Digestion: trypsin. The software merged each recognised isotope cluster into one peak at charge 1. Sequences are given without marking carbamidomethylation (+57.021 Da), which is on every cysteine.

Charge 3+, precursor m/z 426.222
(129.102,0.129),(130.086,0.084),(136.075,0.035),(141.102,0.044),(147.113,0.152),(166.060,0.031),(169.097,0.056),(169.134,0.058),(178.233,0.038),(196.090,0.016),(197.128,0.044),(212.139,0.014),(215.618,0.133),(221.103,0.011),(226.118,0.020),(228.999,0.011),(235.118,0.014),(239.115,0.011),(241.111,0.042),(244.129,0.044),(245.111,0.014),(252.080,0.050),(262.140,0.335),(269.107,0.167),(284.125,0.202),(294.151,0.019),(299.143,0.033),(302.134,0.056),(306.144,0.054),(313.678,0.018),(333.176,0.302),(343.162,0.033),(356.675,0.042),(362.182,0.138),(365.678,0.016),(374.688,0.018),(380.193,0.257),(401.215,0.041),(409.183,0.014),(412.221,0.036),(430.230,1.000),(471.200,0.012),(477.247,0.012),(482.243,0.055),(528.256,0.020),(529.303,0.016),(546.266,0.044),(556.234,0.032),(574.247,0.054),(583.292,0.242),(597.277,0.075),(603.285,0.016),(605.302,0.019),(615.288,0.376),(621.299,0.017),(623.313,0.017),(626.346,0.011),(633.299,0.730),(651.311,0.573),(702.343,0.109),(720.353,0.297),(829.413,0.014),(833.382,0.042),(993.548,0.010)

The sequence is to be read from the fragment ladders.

Taking the precursor at m/z 426.222 with its charge of 3+, we get a neutral mass of 1275.644 Da.

Reading the y ions from the C-terminus, with water plus a proton (19.018) as the start:
y1 147.113: +128.095 = K
y2 262.140: +115.027 = D
y3 333.176: +71.036 = A
y4 430.230: +97.054 = P
y5 529.303: +99.073 = V
y6 626.346: +97.043 = P
From the final y ion to the whole peptide (MH+): 650.31 = a gap, not read here

b ladder as read from the N-terminus, with a proton (1.007) as the base:
b(n) 380.193: +379.186 = a gap, not read here
b(n) 477.247: +97.054 = P
b(n) 651.311: +174.064 = a gap consistent with S + S

These steps get as far as [gap 379.186]P[gap 174.064]PVPADK, leaving the gaps open.

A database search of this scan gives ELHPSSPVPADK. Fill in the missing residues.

379.186 = ELH (calculated 379.186)
174.064 = SS (calculated 174.064)
Total: 1275.646 Da calculated, 1275.644 Da from the precursor.

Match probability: 99%
Peak labels: 147.11 [y1 +K], 262.14 [y2 +D], 333.18 [y3 +A], 430.23 [y4 +P], 215.62 [y4++], 529.30 [y5 +V], 626.35 [y6 +P], 313.68 [y6++], 380.19 [b3 +ELH], 477.25 [b4 +P], 651.31 [b6 +SS], 374.69 [b7++ +P], 129.10 [y1-H2O], 130.09 [y1-NH3], 244.13 [y2-H2O], 245.11 [y2-NH3], 412.22 [y4-H2O], 362.18 [b3-H2O], 546.27 [b5-H2O], 633.30 [b6-H2O], 365.68 [b7-H2O++], 829.41 [b8-H2O], 623.31 [a6], 141.10 [int(PA-CO)], 169.10 [int(PA)], 169.13 [int(PV-CO)], 197.13 [int(PV)], 235.12 [int(HP)], 284.13 [int(PAD)], 409.18 [int(HPSS)]